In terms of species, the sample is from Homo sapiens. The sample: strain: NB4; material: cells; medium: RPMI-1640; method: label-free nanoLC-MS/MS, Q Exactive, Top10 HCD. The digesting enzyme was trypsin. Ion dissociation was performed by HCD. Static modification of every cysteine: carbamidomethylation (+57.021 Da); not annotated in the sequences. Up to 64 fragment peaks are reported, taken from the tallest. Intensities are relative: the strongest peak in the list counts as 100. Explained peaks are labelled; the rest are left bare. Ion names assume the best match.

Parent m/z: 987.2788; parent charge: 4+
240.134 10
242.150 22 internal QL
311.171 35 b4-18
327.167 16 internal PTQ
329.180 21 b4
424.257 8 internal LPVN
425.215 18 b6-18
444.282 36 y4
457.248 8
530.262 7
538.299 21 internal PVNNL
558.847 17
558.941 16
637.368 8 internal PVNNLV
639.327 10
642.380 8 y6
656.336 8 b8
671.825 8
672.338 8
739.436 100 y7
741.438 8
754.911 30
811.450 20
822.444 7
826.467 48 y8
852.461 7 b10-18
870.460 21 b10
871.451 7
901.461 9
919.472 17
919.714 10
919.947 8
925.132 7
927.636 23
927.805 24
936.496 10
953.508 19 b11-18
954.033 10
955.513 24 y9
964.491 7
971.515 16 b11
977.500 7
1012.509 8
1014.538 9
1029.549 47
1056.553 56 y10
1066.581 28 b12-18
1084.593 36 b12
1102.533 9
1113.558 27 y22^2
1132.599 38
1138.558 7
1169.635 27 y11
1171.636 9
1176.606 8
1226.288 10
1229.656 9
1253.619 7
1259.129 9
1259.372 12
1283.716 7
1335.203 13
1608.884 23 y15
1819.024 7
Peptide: LTGGGGNVTLTLPVNNLVN(deam)ASDTGAPTQLLTESPPTPLSK
Chance of being right: 0.55
Not ruled out: LTGGGGNVTLTLPVNNLVNASDTGAPTQLLTESPPTPLSK isolated at M+1 - 0.35
Protein: Transcription factor Sp2 (SP2, Q02086) | Position in protein: 203-242 | Protein's organism: Homo sapiens